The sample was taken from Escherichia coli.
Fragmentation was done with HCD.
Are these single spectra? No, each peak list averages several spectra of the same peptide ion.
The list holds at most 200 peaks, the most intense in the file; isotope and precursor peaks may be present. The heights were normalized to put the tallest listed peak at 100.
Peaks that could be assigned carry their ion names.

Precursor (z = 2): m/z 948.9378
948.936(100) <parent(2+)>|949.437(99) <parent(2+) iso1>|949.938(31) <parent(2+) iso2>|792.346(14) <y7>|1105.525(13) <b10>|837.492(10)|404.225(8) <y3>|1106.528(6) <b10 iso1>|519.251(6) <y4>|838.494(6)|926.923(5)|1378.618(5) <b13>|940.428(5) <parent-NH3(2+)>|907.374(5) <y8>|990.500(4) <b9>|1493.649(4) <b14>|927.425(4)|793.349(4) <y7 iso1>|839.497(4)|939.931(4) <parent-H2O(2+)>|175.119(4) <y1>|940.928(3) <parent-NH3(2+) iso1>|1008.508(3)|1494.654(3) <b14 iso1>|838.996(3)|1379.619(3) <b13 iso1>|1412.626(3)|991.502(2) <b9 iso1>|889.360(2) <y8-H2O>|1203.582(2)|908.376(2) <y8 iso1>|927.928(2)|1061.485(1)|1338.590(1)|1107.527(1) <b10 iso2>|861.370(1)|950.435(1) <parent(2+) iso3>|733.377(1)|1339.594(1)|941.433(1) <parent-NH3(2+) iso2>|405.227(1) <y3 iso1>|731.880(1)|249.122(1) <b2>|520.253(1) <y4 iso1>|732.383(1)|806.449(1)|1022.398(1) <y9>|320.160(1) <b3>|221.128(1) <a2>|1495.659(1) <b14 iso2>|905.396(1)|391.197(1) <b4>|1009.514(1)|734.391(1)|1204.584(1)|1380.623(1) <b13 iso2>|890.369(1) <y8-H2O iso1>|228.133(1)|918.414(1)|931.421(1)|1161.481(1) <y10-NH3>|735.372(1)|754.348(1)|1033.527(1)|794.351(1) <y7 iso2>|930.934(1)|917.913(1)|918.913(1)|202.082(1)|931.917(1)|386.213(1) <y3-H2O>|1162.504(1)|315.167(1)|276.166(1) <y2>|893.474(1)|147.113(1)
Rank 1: TFAANTIRDN[Deamidated]GTDDQTR (99%)
PTMs: deamidation on N10
Chemical formula: C76H121N25O32
Calculated monoisotopic mass: 1895.8609 Da
Share of listed intensity explained: 85%
Bond coverage: 10 of 16
Protein: tRNA N6-adenosine threonylcarbamoyltransferase (tsaD, P05852)
Position in protein: 216-232
Species: Escherichia coli